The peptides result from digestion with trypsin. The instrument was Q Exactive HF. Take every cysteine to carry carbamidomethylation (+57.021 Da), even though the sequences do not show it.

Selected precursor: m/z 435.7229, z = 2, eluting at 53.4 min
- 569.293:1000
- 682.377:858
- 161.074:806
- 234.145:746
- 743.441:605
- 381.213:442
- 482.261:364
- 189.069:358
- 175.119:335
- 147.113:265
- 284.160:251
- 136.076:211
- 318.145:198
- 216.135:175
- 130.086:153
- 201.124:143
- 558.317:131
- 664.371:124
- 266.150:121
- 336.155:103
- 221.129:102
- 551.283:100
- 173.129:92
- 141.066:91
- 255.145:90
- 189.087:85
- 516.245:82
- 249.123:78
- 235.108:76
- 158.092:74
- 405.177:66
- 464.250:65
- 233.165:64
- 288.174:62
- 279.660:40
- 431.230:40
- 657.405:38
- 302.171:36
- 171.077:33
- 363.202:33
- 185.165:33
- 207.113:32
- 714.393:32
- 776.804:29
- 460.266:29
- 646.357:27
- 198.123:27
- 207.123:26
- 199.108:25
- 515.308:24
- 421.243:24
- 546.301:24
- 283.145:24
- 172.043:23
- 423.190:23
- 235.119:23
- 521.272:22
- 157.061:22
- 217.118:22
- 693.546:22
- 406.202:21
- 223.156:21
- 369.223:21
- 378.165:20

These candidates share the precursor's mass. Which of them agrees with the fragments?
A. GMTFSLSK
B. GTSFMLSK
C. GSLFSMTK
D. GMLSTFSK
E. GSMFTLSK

Pick D, GMLSTFSK.

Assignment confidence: very high, 99%
Fragment assignments:
147.113	y1
234.145	y2
381.213	y3
482.261	y4
569.293	y5
682.377	y6
189.069	b2
130.086	y1-NH3
216.135	y2-H2O
217.118	y2-NH3
363.202	y3-H2O
464.250	y4-H2O
551.283	y5-H2O
664.371	y6-H2O
161.074	a2
171.077	internal ST-H2O
173.129	internal LS-CO
189.087	internal ST
201.124	internal LS
207.113	internal FS-CO
221.129	internal TF-CO
235.108	internal FS
249.123	internal TF
284.160	internal LST-H2O
302.171	internal LST
318.145	internal STF-H2O
336.155	internal STF
423.190	internal STFS